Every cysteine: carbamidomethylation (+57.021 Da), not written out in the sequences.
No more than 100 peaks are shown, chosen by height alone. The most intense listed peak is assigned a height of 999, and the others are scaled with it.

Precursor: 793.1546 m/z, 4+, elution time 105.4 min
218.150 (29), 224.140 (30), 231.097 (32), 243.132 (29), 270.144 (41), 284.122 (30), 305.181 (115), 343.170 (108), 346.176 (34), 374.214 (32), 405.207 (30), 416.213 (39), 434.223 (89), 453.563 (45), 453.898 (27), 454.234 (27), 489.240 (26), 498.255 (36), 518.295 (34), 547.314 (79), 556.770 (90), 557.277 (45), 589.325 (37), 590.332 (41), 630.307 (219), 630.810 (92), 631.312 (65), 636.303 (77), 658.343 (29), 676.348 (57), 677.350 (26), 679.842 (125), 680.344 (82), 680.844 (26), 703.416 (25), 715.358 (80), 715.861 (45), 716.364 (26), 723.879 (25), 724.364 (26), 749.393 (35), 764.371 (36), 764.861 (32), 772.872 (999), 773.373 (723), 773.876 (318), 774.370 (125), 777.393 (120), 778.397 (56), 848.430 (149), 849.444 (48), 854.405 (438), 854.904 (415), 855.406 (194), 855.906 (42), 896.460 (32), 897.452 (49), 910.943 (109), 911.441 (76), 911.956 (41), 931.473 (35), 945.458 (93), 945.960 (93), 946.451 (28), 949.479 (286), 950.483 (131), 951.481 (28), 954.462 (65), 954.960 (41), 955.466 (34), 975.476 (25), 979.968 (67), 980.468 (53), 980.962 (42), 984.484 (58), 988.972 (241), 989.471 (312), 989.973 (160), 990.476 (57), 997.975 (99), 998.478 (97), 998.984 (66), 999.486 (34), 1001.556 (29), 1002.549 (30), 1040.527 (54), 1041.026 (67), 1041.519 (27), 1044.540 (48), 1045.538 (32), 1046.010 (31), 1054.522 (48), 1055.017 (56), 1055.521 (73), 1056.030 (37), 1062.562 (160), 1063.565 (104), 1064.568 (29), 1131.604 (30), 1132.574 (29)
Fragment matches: 218.150 = y2 | 305.181 = y3 | 434.223 = y4 | 676.348 = y6 | 777.393 = y7 | 848.430 = y8 | 949.479 = y9 | 1062.562 = y10 | 343.170 = b3 | 556.770 = b10(2+) | 630.307 = b11(2+) | 679.842 = b12(2+) | 453.563 = b12(3+) | 715.358 = b13(2+) | 772.872 = b14(2+) | 854.405 = b15(2+) | 910.943 = b16(2+) | 954.462 = b17(2+) | 997.975 = b18(2+) | 1054.522 = b19(2+) | 416.213 = y4-H2O | 658.343 = y6-H2O | 931.473 = y9-H2O | 1044.540 = y10-H2O | 897.452 = y17-H2O(2+) | 945.458 = b17-H2O(2+) | 988.972 = b18-H2O(2+) | 1046.010 = b19-NH3(2+) | 231.097 = internal TE | 243.132 = internal EI | 453.898 = b12(3+) iso1 | 454.234 = b12(3+) iso2 | 630.810 = b11(2+) iso1 | 631.312 = b11(2+) iso2 | 677.350 = y6 iso1 | 680.344 = b12(2+) iso1 | 680.844 = b12(2+) iso2 | 715.861 = b13(2+) iso1 | 716.364 = b13(2+) iso2 | 773.373 = b14(2+) iso1 | 773.876 = b14(2+) iso2 | 778.397 = y7 iso1 | 854.904 = b15(2+) iso1 | 855.406 = b15(2+) iso2 | 855.906 = b15(2+) iso3 | 911.441 = b16(2+) iso1 | 945.960 = b17-H2O(2+) iso1 | 950.483 = y9 iso1 | 951.481 = y9 iso2 | 954.960 = b17(2+) iso1 | 955.466 = b17(2+) iso2 | 989.471 = b18-H2O(2+) iso1 | 989.973 = b18-H2O(2+) iso2 | 990.476 = b18-H2O(2+) iso3 | 998.478 = b18(2+) iso1 | 998.984 = b18(2+) iso2 | 999.486 = b18(2+) iso3 | 1045.538 = y10-H2O iso1 | 1055.017 = b19(2+) iso1 | 1055.521 = b19(2+) iso2 | 1056.030 = b19(2+) iso3 | 1063.565 = y10 iso1 | 1064.568 = y10 iso2
Shortlist:
1) RADGREEALNFVADYLSSLITATEIESAK	0.99
Mods: none
Calculated mass: 3168.5939 Da
Precursor mass error: -1.4 ppm
Backbone bonds with an ion: 18 of 28
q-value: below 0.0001
Precursor neutral mass: 3168.589 Da

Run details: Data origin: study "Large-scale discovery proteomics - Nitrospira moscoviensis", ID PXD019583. Material from Nitrospira moscoviensis was analysed. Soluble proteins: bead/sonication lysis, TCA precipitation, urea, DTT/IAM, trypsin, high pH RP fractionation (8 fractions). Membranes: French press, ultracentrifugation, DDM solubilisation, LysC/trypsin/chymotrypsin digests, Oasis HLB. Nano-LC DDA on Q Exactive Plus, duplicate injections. Digestion protease: trypsin.